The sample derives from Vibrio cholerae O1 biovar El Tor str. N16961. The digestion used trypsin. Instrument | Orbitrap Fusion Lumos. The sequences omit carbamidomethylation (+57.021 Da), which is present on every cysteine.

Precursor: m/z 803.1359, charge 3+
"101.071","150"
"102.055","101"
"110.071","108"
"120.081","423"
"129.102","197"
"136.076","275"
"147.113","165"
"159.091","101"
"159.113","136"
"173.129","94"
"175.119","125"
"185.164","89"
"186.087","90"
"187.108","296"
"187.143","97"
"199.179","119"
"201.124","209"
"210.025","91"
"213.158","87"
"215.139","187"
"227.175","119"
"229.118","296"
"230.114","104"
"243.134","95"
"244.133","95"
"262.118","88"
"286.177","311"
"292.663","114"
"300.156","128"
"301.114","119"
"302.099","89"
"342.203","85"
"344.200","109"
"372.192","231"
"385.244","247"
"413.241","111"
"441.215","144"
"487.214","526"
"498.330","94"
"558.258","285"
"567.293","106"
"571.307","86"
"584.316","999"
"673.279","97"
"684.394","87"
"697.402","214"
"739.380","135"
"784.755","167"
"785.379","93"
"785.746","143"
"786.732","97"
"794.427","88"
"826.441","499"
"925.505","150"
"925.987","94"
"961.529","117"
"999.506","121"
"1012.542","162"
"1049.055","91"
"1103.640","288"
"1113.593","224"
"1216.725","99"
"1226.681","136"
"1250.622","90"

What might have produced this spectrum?
SVVVLLAASDLILTSVEIPPGASR (strong)

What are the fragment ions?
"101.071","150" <?>
"102.055","101" <imm E>
"110.071","108" <?>
"120.081","423" <?>
"129.102","197" <?>
"136.076","275" <?>
"147.113","165" <?>
"159.091","101" <?>
"159.113","136" <a2>
"173.129","94" <?>
"175.119","125" <y1>
"185.164","89" <?>
"186.087","90" <?>
"187.108","296" <b2>
"187.143","97" <?>
"199.179","119" <?>
"201.124","209" <?>
"210.025","91" <?>
"213.158","87" <?>
"215.139","187" <?>
"227.175","119" <?>
"229.118","296" <?>
"230.114","104" <AAS internal>
"243.134","95" <?>
"244.133","95" <y5++>
"262.118","88" <?>
"286.177","311" <b3>
"292.663","114" <y6++>
"300.156","128" <?>
"301.114","119" <?>
"302.099","89" <?>
"342.203","85" <DLI internal>
"344.200","109" <?>
"372.192","231" <?>
"385.244","247" <b4>
"413.241","111" <?>
"441.215","144" <?>
"487.214","526" <?>
"498.330","94" <b5>
"558.258","285" <?>
"567.293","106" <y6-NH3>
"571.307","86" <?>
"584.316","999" <y6>
"673.279","97" <?>
"684.394","87" <?>
"697.402","214" <y7>
"739.380","135" <?>
"784.755","167" <?>
"785.379","93" <?>
"785.746","143" <?>
"786.732","97" <?>
"794.427","88" <?>
"826.441","499" <y8>
"925.505","150" <y9>
"925.987","94" <?>
"961.529","117" <?>
"999.506","121" <?>
"1012.542","162" <y10>
"1049.055","91" <?>
"1103.640","288" <?>
"1113.593","224" <y11>
"1216.725","99" <?>
"1226.681","136" <y12>
"1250.622","90" <?>

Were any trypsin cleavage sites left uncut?
Count: 0.

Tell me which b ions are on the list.
b2, b3, b4 and b5.